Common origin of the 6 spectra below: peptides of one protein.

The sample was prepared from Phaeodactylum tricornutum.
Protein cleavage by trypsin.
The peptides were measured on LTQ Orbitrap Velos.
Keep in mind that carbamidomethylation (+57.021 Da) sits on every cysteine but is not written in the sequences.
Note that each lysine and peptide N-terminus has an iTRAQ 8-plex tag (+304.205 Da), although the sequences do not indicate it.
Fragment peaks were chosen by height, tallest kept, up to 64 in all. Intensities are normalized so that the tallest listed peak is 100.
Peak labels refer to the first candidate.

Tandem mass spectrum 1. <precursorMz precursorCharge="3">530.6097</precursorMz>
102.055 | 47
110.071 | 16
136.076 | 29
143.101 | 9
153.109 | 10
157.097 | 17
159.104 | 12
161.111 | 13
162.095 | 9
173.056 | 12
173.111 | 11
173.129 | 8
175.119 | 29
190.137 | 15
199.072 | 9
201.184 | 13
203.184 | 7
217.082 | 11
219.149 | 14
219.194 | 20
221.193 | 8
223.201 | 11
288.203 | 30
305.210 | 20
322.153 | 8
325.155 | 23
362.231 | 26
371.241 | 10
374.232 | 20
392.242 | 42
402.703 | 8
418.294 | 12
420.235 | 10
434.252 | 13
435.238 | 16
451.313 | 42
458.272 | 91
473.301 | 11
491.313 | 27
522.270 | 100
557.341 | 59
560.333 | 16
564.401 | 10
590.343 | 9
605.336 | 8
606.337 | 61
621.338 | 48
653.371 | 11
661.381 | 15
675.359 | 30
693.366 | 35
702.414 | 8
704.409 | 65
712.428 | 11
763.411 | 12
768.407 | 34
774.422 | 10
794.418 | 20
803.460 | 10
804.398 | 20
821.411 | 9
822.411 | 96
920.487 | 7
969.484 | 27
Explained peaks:
mz,ion
522.270,y4+
822.411,b5+
458.272,y4-CH4SO+
704.409,y6-CH4SO+
606.337,b3+
557.341,y5-CH4SO+
621.338,y5+
102.055,immonium E
392.242,b1+
693.366,b4+
768.407,y6+
675.359,b4-H2O+
175.119,y1+
969.484,b6+
491.313,b2+
804.398,b5-H2O+
305.210,tag ion
794.418,a5+
435.238,y3+
473.301,b2-H2O+
371.241,y3-CH4SO+
322.153,y2+
920.487,y8-CH4SO+
Putative peptide: SVDSEFVSLM[Oxidation]R (99%)

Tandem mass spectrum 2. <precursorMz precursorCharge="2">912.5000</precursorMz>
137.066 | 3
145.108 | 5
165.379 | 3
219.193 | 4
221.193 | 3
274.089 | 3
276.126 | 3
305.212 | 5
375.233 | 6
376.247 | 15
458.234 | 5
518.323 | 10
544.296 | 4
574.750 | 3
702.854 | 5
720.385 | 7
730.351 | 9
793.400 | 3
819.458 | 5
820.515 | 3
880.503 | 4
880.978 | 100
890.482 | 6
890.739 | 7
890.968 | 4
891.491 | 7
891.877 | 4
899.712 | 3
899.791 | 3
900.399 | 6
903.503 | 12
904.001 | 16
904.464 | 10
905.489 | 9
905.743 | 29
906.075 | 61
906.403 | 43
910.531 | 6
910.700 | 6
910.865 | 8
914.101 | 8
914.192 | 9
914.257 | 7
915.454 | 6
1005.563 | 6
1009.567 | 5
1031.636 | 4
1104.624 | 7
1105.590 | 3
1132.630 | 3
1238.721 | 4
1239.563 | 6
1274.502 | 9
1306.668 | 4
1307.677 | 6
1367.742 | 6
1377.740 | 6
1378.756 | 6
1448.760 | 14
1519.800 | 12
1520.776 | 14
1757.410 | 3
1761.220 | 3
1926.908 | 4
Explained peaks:
mz,ion
904.001,p-NH3++
376.247,b1+
1448.760,y14+
903.503,p-H2O++
518.323,b3+
1104.624,y10+
720.385,b5+
1307.677,y12+ isotope
375.233,y3+
1377.740,y13+
1005.563,y9+
819.458,b6+
305.212,tag ion
1306.668,y12+
544.296,y10-NH3++
793.400,y7+
1132.630,b9+
Putative peptide: AAASDVVITTTDTVR (99%)

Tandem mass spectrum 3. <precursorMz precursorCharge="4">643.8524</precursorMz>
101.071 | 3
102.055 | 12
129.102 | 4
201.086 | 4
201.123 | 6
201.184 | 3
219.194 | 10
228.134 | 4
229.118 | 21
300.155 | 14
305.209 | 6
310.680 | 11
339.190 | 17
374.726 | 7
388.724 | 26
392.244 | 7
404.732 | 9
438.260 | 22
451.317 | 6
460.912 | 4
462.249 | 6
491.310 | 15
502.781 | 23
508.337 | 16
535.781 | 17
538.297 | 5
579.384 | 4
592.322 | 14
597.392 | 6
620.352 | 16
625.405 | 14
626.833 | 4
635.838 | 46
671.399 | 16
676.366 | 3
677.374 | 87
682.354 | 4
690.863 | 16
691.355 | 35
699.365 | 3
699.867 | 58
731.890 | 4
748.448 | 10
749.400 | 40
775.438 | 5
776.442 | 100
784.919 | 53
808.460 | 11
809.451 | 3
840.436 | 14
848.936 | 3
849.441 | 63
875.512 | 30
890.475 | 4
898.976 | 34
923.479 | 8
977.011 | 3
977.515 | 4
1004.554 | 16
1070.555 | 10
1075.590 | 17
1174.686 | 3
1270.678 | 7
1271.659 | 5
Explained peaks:
mz,ion
776.442,b5+
677.374,b4+
849.441,y12++
699.867,y9++
784.919,y11++
635.838,y8++
749.400,y10++
691.355,y9-NH3++
898.976,y13++
875.512,b6+
229.118,int VE
1075.590,b8+
535.781,y6++
1004.554,b7+
508.337,y2+
690.863,y9-H2O++
620.352,b3+
671.399,y3+
491.310,b2+
592.322,y7++
840.436,y12-H2O++
300.155,int VEA
102.055,immonium E
808.460,y4+
1070.555,y6+
748.448,a5+
404.732,y4++
923.479,y5+
392.244,b1+
1270.678,y8+
451.317,y1+
462.249,y5++
201.123,int SL
305.209,tag ion
977.515,y15++ isotope
201.086,int EA
228.134,int VQ
626.833,y8-H2O++
101.071,immonium Q
977.011,y15++
Putative peptide: SVEGVVEAVQSLFDHYGK (99%)

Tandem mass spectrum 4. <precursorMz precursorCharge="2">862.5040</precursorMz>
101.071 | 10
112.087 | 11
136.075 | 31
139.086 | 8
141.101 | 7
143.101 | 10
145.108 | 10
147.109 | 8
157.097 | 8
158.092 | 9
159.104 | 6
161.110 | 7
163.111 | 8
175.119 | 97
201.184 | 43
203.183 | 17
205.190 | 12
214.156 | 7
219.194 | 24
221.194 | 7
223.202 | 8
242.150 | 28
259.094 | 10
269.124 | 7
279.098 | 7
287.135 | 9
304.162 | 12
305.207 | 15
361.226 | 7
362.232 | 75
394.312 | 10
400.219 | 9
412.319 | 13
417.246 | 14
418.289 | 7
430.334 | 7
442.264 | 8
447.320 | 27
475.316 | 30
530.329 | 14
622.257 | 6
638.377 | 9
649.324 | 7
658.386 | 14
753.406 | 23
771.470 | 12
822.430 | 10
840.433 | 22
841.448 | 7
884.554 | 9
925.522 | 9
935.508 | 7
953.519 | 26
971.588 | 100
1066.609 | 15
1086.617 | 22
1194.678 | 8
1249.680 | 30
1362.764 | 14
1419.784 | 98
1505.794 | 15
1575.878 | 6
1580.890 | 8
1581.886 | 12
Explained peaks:
mz,ion
971.588,y8+
175.119,y1+
362.232,b1+
136.075,immonium Y
475.316,b2+
1249.680,y10+
242.150,int LQ
447.320,a2+
953.519,b6+
753.406,b4+
840.433,b5+
1086.617,y9+
1066.609,b7+
530.329,y4+
1362.764,y11+
658.386,y5+
417.246,y3+
304.162,y2+
771.470,y6+
112.087,immonium R-NH3
822.430,b5-H2O+
101.071,immonium Q
884.554,y7+
925.522,a6+
287.135,y2-NH3+
638.377,b3+
158.092,y1-NH3+
400.219,y3-NH3+
442.264,int SLLQ
1194.678,b8+
214.156,int LQ-CO
935.508,b6-H2O+
279.098,int YD
Putative peptide: GLYDSLLQILER (99%)

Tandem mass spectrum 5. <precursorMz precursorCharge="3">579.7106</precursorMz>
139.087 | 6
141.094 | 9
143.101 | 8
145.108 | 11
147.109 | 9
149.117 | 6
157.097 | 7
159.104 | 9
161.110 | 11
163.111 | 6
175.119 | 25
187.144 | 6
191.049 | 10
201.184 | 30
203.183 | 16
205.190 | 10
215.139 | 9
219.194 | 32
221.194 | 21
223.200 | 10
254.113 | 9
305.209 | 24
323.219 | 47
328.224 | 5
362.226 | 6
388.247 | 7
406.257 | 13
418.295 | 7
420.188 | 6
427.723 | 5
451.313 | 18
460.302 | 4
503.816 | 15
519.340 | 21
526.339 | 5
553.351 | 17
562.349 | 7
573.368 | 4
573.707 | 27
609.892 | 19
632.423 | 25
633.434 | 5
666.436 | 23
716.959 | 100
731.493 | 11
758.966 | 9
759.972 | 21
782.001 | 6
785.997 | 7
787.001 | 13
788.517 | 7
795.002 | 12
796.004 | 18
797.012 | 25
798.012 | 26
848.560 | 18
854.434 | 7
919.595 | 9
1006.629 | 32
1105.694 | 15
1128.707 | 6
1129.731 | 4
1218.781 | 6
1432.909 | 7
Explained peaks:
mz,ion
1006.629,y7+
573.707,p-H2O+++
632.423,b3+
175.119,y1+
305.209,tag ion
666.436,y10++
519.340,b2+
609.892,y9++
848.560,y5+
553.351,y8++
503.816,y7++
1105.694,y8+
406.257,b1+
731.493,b4+
919.595,y6+
1218.781,y9+
782.001,b10++
460.302,y6++
Putative peptide: TLLVSAGALKR (99%)

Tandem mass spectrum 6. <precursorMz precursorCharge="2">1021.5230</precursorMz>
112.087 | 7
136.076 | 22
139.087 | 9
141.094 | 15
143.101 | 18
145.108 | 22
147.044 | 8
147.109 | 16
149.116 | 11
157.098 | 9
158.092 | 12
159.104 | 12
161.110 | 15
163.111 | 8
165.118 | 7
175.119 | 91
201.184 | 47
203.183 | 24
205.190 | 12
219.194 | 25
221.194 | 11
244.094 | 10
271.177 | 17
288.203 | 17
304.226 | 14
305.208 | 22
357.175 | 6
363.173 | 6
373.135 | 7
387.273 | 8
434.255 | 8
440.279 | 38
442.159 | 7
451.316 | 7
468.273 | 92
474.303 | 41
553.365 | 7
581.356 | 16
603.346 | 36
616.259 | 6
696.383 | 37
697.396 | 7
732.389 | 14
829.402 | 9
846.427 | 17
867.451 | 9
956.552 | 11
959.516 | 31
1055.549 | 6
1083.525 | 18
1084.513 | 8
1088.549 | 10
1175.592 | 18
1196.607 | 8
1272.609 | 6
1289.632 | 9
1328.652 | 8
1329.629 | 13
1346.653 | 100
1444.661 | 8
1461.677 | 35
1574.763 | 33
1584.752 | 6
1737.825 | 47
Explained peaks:
mz,ion
1346.653,y12+
468.273,b1+
175.119,y1+
1737.825,b13-NH3+
474.303,y4+
440.279,a1+
696.383,b3+
603.346,y5+
1461.677,y13+
1574.763,y14+
959.516,y8+
136.076,immonium Y
1175.592,y10+
1083.525,b7+
846.427,y7+
271.177,y2-NH3+
288.203,y2+
581.356,b2+
732.389,y6+
1329.629,y12-NH3+
158.092,y1-NH3+
1088.549,y9+
244.094,int NE
1289.632,y11+
829.402,y7-NH3+
867.451,b5+
1196.607,b8+
1328.652,y12-H2O+
1444.661,y13-NH3+
387.273,y3+
553.365,a2+
373.135,int NEE
112.087,immonium R-NH3
357.175,int ELN
1272.609,y11-NH3+
Putative peptide: YLDGNSELNEESVLR (99%)

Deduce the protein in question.
Dynein heavy chain, cytoplasmic (DHC1, B7GDZ2).